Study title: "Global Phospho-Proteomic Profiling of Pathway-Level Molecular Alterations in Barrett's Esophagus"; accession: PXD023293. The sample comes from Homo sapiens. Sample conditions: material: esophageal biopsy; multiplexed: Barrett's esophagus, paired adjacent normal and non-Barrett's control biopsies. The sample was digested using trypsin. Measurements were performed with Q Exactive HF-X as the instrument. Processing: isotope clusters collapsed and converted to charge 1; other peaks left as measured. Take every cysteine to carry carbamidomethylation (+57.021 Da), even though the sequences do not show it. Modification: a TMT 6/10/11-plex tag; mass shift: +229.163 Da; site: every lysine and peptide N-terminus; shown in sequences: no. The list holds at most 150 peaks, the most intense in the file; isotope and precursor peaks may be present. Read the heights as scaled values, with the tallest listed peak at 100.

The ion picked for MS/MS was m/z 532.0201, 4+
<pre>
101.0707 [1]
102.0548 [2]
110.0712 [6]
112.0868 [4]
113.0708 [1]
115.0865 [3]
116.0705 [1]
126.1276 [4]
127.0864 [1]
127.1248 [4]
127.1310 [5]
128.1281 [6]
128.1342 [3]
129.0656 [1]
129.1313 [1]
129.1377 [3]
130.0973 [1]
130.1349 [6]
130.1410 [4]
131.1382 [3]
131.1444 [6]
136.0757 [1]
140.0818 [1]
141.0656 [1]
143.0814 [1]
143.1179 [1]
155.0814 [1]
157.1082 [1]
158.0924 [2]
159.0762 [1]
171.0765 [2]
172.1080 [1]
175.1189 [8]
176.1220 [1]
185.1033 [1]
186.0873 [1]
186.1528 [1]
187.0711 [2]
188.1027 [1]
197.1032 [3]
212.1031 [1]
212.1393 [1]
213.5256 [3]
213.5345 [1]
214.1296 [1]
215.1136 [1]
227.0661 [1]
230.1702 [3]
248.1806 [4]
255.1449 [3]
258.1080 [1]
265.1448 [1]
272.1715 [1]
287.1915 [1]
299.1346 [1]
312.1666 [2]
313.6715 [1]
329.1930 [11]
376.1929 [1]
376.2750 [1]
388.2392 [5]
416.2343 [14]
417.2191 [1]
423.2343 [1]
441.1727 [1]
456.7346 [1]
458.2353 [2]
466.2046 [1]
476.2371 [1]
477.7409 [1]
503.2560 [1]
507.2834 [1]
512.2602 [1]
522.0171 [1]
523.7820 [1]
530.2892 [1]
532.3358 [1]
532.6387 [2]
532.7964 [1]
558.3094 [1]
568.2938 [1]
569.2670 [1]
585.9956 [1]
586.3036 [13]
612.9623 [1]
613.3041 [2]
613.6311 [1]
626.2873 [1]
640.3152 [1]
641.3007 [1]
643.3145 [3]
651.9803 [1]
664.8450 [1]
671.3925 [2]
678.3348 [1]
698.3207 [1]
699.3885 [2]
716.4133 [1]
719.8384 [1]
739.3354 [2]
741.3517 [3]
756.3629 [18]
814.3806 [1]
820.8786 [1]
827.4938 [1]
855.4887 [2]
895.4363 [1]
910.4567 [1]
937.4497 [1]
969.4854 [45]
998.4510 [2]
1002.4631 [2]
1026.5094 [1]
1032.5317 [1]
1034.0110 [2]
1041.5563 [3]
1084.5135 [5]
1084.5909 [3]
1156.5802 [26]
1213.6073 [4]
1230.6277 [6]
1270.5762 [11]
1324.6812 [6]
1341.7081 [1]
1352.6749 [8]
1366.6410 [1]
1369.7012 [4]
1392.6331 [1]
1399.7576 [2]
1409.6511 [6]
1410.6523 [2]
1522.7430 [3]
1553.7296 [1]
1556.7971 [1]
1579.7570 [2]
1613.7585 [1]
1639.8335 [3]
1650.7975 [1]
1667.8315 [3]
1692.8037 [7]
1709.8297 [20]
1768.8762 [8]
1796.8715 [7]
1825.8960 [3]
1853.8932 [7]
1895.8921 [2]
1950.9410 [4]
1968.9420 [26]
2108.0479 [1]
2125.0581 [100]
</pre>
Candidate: GEP(+15.99)GIRGEDGRP(+15.99)GQEGPR
Estimated confidence: 75%
Observed mass: 2124.051 Da
Fragment matches:
| m/z | ion |
|---|---|
| 101.07 | imm. Q |
| 102.05 | imm. E |
| 112.09 | imm. R-NH3 |
| 126.13 | tag reporter |
| 127.09 | GP-CO internal |
| 127.12 | tag reporter |
| 127.13 | tag reporter |
| 128.13 | tag reporter |
| 128.13 | tag reporter |
| 129.13 | tag reporter |
| 129.14 | tag reporter |
| 130.13 | tag reporter |
| 130.14 | tag reporter |
| 131.14 | tag reporter |
| 131.14 | tag reporter |
| 143.08 | P(+15.99)G-CO internal |
| 155.08 | GP internal |
| 157.11 | y1-H2O |
| 158.09 | y1-NH3 |
| 159.08 | GE-CO internal |
| 171.08 | P(+15.99)G internal |
| 175.12 | y1 |
| 176.12 | y1 M+1 |
| 186.09 | GQ internal |
| 187.07 | GE internal |
| 214.13 | RG internal |
| 230.17 | cleaved tag |
| 255.14 | y2-NH3 |
| 258.11 | QE internal |
| 272.17 | y2 |
| 287.19 | b1 |
| 299.13 | P(+15.99)GQ internal |
| 312.17 | y3-NH3 |
| 329.19 | y3 |
| 388.24 | a2 |
| 416.23 | b2 |
| 456.73 | y8 2+ |
| 458.24 | y4 |
| 558.31 | a4 |
| 568.29 | b4-H2O |
| 569.27 | y5-NH3 |
| 586.30 | b4 |
| 613.63 | y17 3+ |
| 626.29 | y6-NH3 |
| 643.31 | y6 |
| 671.39 | a5 |
| 699.39 | b5 |
| 739.34 | y7-NH3 |
| 756.36 | y7 |
| 827.49 | a6 |
| 855.49 | b6 |
| 895.44 | y8-NH3 |
| 969.49 | y9 |
| 1041.56 | b8 |
| 1084.51 | y10 |
| 1156.58 | b9 |
| 1213.61 | b10 |
| 1270.58 | y12 |
| 1341.71 | a11 |
| 1352.67 | b11-NH3 |
| 1369.70 | b11 |
| 1409.65 | y13-NH3 |
| 1410.65 | y13-NH3 M+1 |
| 1522.74 | b13-NH3 |
| 1579.76 | y15-NH3 |
| 1639.83 | a14 |
| 1650.80 | b14-NH3 |
| 1667.83 | b14 |
| 1692.80 | y16-NH3 |
| 1709.83 | y16 |
| 1768.88 | a15 |
| 1796.87 | b15 |
| 1825.90 | a16 |
| 1853.89 | b16 |
| 1950.94 | b17 |
| 2125.06 | precursor |